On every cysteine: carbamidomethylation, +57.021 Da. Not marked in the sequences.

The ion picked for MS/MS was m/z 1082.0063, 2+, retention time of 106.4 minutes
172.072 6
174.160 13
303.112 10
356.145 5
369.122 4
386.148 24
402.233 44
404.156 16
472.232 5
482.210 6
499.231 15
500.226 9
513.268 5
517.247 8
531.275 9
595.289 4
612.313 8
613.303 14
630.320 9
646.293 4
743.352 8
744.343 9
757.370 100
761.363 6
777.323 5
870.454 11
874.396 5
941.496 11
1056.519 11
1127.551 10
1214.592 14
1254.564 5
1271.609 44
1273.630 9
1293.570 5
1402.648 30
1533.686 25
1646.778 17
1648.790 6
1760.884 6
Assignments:
402.233 y4+
531.275 y5+ +E
757.370 y7+ +PE
870.454 y8+ +L
941.496 y9+ +A
1056.519 y10+ +D
1127.551 y11+ +A
1214.592 y12+ +S
1271.609 y13+ +G
1402.648 y14+ +M
1533.686 y15+ +M
1646.778 y16+ +L
172.072 b2+ +NG
303.112 b3+ +M
404.156 b4+ +T
517.247 b5+ +I
630.320 b6+ +L
761.363 b7+ +M
1293.570 b13+
513.268 y5-H2O+
1254.564 y13-NH3+
386.148 b4-H2O+
499.231 b5-H2O+
500.226 b5-NH3+
612.313 b6-H2O+
613.303 b6-NH3+
743.352 b7-H2O+
744.343 b7-NH3+
874.396 b8-H2O+
356.145 PEE internal
Call: NGMTILMMGSADALPEEPSAK
Confidence in the match: 0.99
Chemical formula: C90H151N23O32S3
Calculated mass: 2162.0058 Da
Explained intensity: 89%
Cleavages seen: 15 of 20
Precursor neutral mass: 2161.998 Da
Order not fixed by the main ion series: N1-G2, P15-E16, P18-K21

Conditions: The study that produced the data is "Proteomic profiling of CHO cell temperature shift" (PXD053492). Material from Cricetulus griseus was analysed. Experimental condition: strain: CHO-K1 (monoclonal antibody producing); material: cells; medium: SFM-II; treatment: 37 °C (no shift). Digested with trypsin. Spectra were recorded on Orbitrap Eclipse using HCD fragmentation.